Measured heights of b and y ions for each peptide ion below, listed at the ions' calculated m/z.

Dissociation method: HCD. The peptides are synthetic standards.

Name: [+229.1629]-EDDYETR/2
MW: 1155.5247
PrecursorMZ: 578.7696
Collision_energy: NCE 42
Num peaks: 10
175.119 60 y1
276.167 86 y2
359.213 10 b1
474.240 19 b2
568.273 52 y4
589.267 100 b3
683.299 21 y5
752.330 25 b4
798.326 10 y6
881.373 34 b5

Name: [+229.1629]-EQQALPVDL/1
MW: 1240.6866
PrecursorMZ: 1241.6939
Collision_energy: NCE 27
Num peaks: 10
359.213 2 b1
443.250 3 y4
487.271 4 b2
556.334 1 y5
615.330 9 b3
686.367 29 b4
799.451 100 b5
896.504 2 b6
995.572 9 b7
1110.599 18 b8

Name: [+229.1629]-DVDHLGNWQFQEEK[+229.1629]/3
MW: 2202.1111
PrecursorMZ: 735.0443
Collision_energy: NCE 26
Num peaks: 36
345.197 3 b1
348.679 24 b4^2
376.276 22 y1
381.713 2 y4^2
405.221 11 b5^2
433.732 14 b6^2
444.266 1 b2
455.248 4 y5^2
490.754 57 b7^2
505.318 30 y2
519.277 5 y6^2
559.292 15 b3
583.793 51 b8^2
612.317 5 y7^2
634.361 44 y3
647.823 100 b9^2
669.338 1 y8^2
696.351 21 b4
697.849 1 y9^2
721.357 37 b10^2
754.391 4 y10^2
762.419 35 y4
785.386 18 b11^2
809.435 9 b5
822.920 2 y11^2
849.907 11 b12^2
866.457 4 b6
909.488 43 y5
914.429 5 b13^2
980.500 6 b7
1037.547 13 y6
1166.579 3 b8
1223.626 4 y7
1294.638 2 b9
1337.669 2 y8
1394.690 4 y9

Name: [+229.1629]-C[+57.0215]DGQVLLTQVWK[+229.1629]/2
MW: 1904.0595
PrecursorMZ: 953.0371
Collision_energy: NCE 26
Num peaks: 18
376.276 72 y1
390.201 22 b1
505.228 100 b2
562.249 6 b3
562.355 76 y2
661.423 30 y3
690.308 34 b4
890.530 66 y5
902.460 59 b6
1003.614 45 y6
1015.544 55 b7
1116.698 48 y7
1215.766 23 y8
1244.651 24 b9
1343.719 58 b10
1400.846 71 y10
1515.873 17 y11
1529.798 24 b11

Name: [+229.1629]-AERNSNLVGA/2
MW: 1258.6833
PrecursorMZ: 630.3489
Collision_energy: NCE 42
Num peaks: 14
147.076 13 y2
246.145 5 y3
301.207 7 b1
394.217 8 b5^2
430.250 13 b2
451.238 100 b6^2
507.780 53 b7^2
557.314 18 b8^2
585.825 9 b9^2
787.426 3 b5
830.448 9 y8
901.469 26 b6
959.490 5 y9
1014.553 10 b7

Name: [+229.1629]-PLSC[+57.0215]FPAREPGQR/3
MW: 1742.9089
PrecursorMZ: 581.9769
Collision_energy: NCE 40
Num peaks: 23
175.119 100 y1
229.130 2 y4^2
303.178 5 y2
327.223 3 b1
360.199 2 y3
440.307 29 b2
455.746 9 y8^2
457.252 95 y4
527.339 38 b3
529.281 5 y9^2
579.818 14 b8^2
586.294 13 y5
609.296 3 y10^2
644.339 7 b9^2
652.812 9 y11^2
687.370 44 b4
692.866 3 b10^2
709.354 5 y12^2
721.377 9 b11^2
785.406 20 b12^2
834.438 26 b5
910.485 4 y8
1002.528 3 b7

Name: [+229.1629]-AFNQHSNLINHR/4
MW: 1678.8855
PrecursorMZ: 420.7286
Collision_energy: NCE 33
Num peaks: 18
156.593 5 y2^2
175.119 37 y1
213.614 4 y3^2
301.207 17 b1
312.178 24 y2
414.222 20 b5^2
426.221 100 y3
448.276 18 b2
457.738 30 b6^2
495.765 5 y8^2
514.759 88 b7^2
539.305 16 y4
562.319 15 b3
571.301 32 b8^2
690.377 28 b4
766.432 3 y6
827.436 3 b5
853.464 3 y7

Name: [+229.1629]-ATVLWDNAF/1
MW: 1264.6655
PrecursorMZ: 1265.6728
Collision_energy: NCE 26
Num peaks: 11
301.207 8 b1
402.255 13 b2
501.323 44 b3
614.407 84 b4
652.273 2 y5
765.357 3 y6
800.487 41 b5
915.514 100 b6
965.473 2 y8
1029.557 45 b7
1100.594 72 b8